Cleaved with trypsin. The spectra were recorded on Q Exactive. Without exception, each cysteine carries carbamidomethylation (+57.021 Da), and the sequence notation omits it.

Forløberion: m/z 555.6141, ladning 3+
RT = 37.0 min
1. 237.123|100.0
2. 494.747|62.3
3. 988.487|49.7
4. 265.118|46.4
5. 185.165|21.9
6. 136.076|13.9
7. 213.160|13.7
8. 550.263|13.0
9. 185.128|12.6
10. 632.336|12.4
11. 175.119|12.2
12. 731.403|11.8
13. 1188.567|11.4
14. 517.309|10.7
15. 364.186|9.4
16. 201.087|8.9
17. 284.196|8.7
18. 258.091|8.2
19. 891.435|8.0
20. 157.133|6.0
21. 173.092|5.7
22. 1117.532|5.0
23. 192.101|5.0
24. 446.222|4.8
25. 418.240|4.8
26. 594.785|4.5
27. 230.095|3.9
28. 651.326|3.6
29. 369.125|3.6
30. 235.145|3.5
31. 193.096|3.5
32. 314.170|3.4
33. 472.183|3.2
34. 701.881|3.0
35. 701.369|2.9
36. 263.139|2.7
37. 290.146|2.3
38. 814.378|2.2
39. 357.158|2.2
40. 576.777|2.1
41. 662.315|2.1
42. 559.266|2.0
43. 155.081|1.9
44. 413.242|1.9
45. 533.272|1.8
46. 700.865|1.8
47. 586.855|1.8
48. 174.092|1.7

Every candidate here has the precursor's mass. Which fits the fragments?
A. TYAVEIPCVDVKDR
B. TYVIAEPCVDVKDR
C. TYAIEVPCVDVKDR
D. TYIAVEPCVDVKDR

B, which is TYVIAEPCVDVKDR.

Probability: 99%
Fragment ions:
136.076: imm(Y)
157.133: IA-CO internal
173.092: AE-CO internal
175.119: y1
185.128: IA internal
185.165: VI-CO internal
201.087: AE internal
213.160: VI internal
230.095: PC-CO internal
235.145: YV-CO internal
237.123: a2
258.091: PC internal
263.139: YV internal
265.118: b2
284.196: VIA internal
290.146: y2
314.170: IAE internal
357.158: PCV internal
364.186: b3
413.242: VIAE internal
418.240: y3
446.222: y7++
472.183: PCVD internal
494.747: y8++
517.309: y4
550.263: y9-H2O++
559.266: y9++
594.785: y10++
632.336: y5
651.326: y11++
700.865: y12++
701.369: y12++ isotope
731.403: y6
891.435: y7
988.487: y8
1117.532: y9
1188.567: y10